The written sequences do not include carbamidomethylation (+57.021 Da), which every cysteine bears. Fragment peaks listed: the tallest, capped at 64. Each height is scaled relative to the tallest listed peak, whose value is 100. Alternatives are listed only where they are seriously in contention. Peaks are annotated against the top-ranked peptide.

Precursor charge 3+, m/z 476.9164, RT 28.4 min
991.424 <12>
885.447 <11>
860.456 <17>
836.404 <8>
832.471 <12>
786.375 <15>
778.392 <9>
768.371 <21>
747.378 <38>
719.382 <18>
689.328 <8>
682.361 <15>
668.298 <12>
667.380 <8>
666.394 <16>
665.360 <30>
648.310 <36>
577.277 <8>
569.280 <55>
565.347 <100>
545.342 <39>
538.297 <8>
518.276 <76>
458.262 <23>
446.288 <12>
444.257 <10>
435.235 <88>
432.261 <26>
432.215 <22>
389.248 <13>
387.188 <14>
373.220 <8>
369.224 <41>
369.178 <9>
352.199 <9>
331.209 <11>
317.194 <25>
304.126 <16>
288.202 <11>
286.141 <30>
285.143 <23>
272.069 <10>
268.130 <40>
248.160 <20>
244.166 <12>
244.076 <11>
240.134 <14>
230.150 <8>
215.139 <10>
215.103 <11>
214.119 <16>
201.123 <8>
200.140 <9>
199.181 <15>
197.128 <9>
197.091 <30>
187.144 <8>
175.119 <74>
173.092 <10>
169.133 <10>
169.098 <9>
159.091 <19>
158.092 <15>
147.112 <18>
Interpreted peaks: y1 = 175.119 | y3 = 317.194 | y4 = 432.215 | y5 = 569.280 | y5^2+ = 285.143 | y6 = 682.361 | b5 = 577.277 | b6 = 648.310 | b7 = 747.378 | b8 = 860.456 | y1-NH3 = 158.092 | a7 = 719.382 | a8 = 832.471
Peptide: DRTGFAVIHDAAR [0.99]
Modifications: none
Calculated monoisotopic mass: 1427.7270 Da
Mass error: +0.3 ppm
Intensity explained: 26%
Bonds covered: 7 of 12
From protein: Cyclin-dependent kinase 4 inhibitor C (CDKN2C, A7MBB9)
Measured neutral mass: 1427.727 Da
Order not fixed by the main ion series: D1-F5
Further peaks fit a co-eluting peptide: IRQDADSVITVGR (3+), giving y3 = 331.209 | y5 = 545.342 | b7 = 786.375 | b8 = 885.447

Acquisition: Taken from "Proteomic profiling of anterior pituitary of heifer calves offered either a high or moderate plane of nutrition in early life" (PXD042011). The sample was taken from Bos taurus. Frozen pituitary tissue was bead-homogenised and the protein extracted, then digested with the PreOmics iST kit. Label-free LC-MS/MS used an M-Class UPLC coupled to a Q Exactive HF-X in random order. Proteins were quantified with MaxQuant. Conditions of this sample: material: anterior pituitary; time: 21 weeks of age. The protease here was trypsin. Peptides were fragmented with HCD.